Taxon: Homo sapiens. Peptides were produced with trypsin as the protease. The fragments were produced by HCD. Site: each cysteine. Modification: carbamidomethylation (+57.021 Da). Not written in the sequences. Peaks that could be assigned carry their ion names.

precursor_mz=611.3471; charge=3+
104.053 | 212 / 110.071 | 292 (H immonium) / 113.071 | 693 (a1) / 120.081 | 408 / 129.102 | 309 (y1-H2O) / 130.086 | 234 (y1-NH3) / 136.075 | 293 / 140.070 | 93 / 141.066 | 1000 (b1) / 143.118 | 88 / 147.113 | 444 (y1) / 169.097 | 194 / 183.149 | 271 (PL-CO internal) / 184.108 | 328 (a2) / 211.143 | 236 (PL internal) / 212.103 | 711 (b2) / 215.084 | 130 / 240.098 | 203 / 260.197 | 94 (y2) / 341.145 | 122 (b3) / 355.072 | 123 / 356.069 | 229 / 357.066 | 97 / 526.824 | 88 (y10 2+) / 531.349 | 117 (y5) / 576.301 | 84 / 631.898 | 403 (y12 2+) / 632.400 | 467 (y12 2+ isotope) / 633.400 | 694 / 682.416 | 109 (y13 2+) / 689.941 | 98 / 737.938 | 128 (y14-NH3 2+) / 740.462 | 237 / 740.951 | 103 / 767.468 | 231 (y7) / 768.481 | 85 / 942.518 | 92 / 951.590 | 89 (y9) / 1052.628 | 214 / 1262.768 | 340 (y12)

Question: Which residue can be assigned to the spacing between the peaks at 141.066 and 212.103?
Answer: Here the gap is 71.037, a match for alanine (A) with its residue mass of 71.037.

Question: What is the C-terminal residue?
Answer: Lysine, written K.

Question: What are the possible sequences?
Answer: (carb)-PAEQTPLTALHVASLIK
ID confidence: 99%

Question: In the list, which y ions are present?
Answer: y1, y2, y5, y7, y9, y10, y12 and y13.

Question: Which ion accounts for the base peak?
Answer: Peak at m/z 141.066, assigned b1: the first residue (P), charge 1+.